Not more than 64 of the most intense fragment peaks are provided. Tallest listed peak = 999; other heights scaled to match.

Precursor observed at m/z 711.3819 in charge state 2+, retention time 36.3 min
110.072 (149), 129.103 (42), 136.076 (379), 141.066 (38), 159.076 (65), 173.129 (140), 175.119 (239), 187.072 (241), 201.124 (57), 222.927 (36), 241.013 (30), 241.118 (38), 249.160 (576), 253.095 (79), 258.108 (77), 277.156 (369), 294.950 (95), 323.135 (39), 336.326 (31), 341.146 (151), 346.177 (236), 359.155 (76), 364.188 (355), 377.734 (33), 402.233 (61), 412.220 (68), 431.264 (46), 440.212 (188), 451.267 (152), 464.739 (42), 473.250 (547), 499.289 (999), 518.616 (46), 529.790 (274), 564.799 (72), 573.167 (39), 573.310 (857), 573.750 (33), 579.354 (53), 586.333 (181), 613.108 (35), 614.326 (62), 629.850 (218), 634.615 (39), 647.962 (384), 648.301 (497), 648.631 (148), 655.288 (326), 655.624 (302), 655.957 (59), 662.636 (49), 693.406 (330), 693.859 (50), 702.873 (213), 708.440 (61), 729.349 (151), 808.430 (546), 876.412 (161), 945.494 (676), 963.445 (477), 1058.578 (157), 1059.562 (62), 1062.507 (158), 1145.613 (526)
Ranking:
1. YLSLHDNKYIR - 0.99
Modifications: none
Explained intensity: 59%
Backbone bonds with an ion: 9 of 10
Protein match: WD repeat-containing protein 82 (WDR82, Q6UXN9)
Protein's organism: Homo sapiens
Neutral mass: 1420.749 Da
Order not fixed by the main ion series: Y9-I10
Identified fragments: y1 at 175.119; y3 at 451.267; y4 at 579.354; y5 at 693.406; y6 at 808.430; y7 at 945.494; y7++ at 473.250; y8 at 1058.578; y8++ at 529.790; y9 at 1145.613; y9++ at 573.310; y10++ at 629.850; b2 at 277.156; b3 at 364.188; b5 at 614.326; b6 at 729.349; y7-NH3++ at 464.739; y9-NH3++ at 564.799; b3-H2O at 346.177; a2 at 249.160; a5 at 586.333; prec-NH3++ at 702.873; LS-CO internal at 173.129; LS internal at 201.124; HD internal at 253.095; imm. H at 110.072; imm. Y at 136.076

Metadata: Biological source: Homo sapiens. Digestion was done with trypsin. Acquired with HCD fragmentation.